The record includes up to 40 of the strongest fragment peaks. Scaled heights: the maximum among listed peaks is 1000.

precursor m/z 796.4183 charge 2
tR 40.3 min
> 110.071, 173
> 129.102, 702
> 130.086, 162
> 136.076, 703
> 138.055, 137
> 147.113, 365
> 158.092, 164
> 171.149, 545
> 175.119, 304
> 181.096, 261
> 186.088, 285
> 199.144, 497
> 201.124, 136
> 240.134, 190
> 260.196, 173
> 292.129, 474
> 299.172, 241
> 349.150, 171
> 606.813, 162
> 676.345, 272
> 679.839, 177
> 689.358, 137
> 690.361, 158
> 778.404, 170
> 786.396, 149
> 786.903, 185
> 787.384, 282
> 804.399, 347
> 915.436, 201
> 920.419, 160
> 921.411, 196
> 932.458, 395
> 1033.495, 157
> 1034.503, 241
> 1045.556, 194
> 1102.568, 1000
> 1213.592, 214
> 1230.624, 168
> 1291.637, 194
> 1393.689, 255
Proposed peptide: VVYQGLQQC(+57.02)QQIK 99%
PTMs: carbamidomethylation on C9
Calculated monoisotopic mass: 1590.8188 Da
Precursor error: +2.0 ppm
Bonds covered: 8 of 12
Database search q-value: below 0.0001
Order taken from the database: G5-L6, C9-Q11
Matched peaks: [(1102.568, "y(9)"), (136.076, "immonium Y"), (129.102, "y(1)-H2O"), (171.149, "a(2)"), (199.144, "b(2)"), (292.129, "YQ internal"), (932.458, "y(7)"), (147.113, "y(1)"), (804.399, "y(6)"), (186.088, "QG internal"), (787.384, "y(6)-NH3"), (676.345, "y(5)"), (1393.689, "y(11)"), (299.172, "QGL internal"), (1213.592, "y(10)-NH3"), (915.436, "y(7)-NH3"), (260.196, "y(2)"), (349.150, "YQG internal"), (1230.624, "y(10)"), (158.092, "QG-CO internal"), (130.086, "y(1)-NH3")]

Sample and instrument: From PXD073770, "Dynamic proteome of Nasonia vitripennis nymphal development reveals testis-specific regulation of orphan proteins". In terms of species, the sample is from Nasonia vitripennis. Peptides were produced with trypsin as the protease. Data acquired on Q Exactive HF.